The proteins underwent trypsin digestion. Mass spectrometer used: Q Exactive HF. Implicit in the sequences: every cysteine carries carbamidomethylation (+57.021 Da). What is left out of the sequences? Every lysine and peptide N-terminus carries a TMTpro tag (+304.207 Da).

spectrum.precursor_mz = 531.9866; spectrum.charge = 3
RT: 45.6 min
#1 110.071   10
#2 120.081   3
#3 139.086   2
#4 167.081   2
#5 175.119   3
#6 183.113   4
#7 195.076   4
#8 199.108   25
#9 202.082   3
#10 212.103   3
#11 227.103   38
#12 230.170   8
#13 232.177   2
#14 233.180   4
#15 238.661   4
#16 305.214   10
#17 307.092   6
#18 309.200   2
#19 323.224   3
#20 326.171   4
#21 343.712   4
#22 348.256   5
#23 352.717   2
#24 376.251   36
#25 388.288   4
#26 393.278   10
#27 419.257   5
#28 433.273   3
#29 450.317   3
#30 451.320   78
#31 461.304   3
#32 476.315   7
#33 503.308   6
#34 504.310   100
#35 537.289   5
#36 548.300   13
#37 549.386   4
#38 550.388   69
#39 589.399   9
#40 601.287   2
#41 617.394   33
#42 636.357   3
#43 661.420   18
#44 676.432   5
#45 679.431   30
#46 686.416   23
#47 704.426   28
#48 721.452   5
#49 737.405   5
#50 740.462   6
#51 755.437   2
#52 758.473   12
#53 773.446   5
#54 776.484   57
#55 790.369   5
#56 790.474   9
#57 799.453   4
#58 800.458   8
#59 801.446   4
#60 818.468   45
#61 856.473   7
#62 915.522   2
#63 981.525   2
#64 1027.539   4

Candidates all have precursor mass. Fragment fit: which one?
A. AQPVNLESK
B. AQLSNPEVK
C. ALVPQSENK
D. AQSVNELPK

B, peptide AQLSNPEVK. Counting the matched b and y ions gives 3 for A, 10 for B, 2 for C and 3 for D.

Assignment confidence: 99%
Peak annotations:
| m/z | ion |
|---|---|
| 451.320 | y1 |
| 550.388 | y2 |
| 679.431 | y3 |
| 776.484 | y4 |
| 376.251 | b1 |
| 504.310 | b2 |
| 617.394 | b3 |
| 704.426 | b4 |
| 818.468 | b5 |
| 915.522 | b6 |
| 661.420 | y3-18 |
| 758.473 | y4-18 |
| 686.416 | b4-18 |
| 800.458 | b5-18 |
| 801.446 | b5-17 |
| 1027.539 | b7-17 |
| 348.256 | a1 |
| 476.315 | a2 |
| 589.399 | a3 |
| 676.432 | a4 |
| 790.474 | a5 |
| 199.108 | int(PE-28) |
| 202.082 | int(SN) |
| 212.103 | int(NP) |
| 227.103 | int(PE) |
| 326.171 | int(PEV) |
| 305.214 | cleaved tag |